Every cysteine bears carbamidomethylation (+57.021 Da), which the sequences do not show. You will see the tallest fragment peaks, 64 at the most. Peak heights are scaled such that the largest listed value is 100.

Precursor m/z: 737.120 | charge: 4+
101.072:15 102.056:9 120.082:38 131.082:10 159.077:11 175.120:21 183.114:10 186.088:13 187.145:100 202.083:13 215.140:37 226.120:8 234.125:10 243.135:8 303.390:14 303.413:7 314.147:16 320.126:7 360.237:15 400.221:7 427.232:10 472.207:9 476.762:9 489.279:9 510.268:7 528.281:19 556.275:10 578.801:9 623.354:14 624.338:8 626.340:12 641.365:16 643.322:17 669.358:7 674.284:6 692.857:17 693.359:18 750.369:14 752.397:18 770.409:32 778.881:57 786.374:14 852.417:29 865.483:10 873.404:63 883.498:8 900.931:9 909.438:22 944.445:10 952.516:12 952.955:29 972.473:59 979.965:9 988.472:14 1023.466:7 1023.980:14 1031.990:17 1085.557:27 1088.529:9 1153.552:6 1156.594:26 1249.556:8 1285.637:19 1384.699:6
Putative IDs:
1. TIGQQLELSASNFGDVEAIVSCHEGKR (confident, 99%)
PTMs: only the fixed ones | Molecular formula: C124H201N37O44S | Calculated mass: 2944.4349 Da | Cleavages seen: 23 of 26 | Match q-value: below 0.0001 | Species: Drosophila melanogaster | Order not shown by the fragments: T1-I2, G3-Q4, G25-K26
Fragment matches:
- 175.120: y1
- 360.237: y3
- 489.279: y4
- 626.340: y5
- 786.374: y6
- 873.404: y7
- 972.473: y8
- 1085.557: y9
- 1156.594: y10
- 578.801: y10(2+)
- 1285.637: y11
- 643.322: y11(2+)
- 1384.699: y12
- 692.857: y12(2+)
- 750.369: y13(2+)
- 778.881: y14(2+)
- 852.417: y15(2+)
- 909.438: y16(2+)
- 952.955: y17(2+)
- 988.472: y18(2+)
- 1031.990: y19(2+)
- 1088.529: y20(2+)
- 215.140: b2
- 400.221: b4
- 528.281: b5
- 641.365: b6
- 770.409: b7
- 883.498: b8
- 900.931: y16-NH3(2+)
- 944.445: y17-NH3(2+)
- 979.965: y18-NH3(2+)
- 1023.466: y19-NH3(2+)
- 510.268: b5-H2O
- 623.354: b6-H2O
- 624.338: b6-NH3
- 752.397: b7-H2O
- 865.483: b8-H2O
- 952.516: b9-H2O
- 187.145: a2
- 131.082: SA-CO internal
- 159.077: SA internal
- 186.088: GQ internal
- 202.083: SN internal
- 243.135: LE internal
- 314.147: GQQ internal
- 320.126: FGD internal
- 427.232: IGQQ internal
- 101.072: immonium Q
- 102.056: immonium E
- 120.082: immonium F
- 693.359: y12(2+)+i

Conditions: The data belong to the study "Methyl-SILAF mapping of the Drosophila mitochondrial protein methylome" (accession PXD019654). Biological source: Drosophila melanogaster. Digest: trypsin. Fragmentation was done with HCD.